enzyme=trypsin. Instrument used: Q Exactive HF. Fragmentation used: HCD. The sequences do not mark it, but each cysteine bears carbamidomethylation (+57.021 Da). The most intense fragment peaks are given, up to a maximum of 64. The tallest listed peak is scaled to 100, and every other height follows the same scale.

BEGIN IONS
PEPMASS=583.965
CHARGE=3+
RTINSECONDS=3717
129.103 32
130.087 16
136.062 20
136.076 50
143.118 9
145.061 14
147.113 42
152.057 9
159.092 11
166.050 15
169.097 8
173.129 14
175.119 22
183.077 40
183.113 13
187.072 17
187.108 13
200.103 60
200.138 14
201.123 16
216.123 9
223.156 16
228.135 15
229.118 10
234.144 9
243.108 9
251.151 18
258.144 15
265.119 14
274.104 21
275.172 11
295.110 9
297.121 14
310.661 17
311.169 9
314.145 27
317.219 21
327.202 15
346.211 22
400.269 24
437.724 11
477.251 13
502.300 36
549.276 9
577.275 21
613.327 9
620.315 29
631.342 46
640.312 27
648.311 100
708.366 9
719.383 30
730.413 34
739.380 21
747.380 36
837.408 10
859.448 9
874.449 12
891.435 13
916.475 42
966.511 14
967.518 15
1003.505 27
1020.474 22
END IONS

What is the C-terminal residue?
Lysine [K].

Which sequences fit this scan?
GREAYAVSGEVEGQGLK
Posterior probability: 0.99
Could also be: nothing close

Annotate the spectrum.
ion	m/z
b6	648.311
imm(Y)	136.076
y6	631.342
y9	916.475
y1	147.113
b7	747.380
y5	502.300
y7	730.413
y1-H2O	129.103
a7	719.383
a6	620.315
y10	1003.505
b10	1020.474
SGE internal	274.104
y3	317.219
b5	577.275
y1-NH3	130.087
AVS internal	258.144
b9	891.435
GQG internal	243.108
y6-H2O	613.327
y8	859.448
a5	549.276
Probably co-isolated: AQNLVYMAQK, charge 2, m/z 583.31; its peaks: b2 200.103, y2 275.172, b3 314.145, y3 346.211, y4 477.251, y5 640.312, y6 739.380, y8 966.511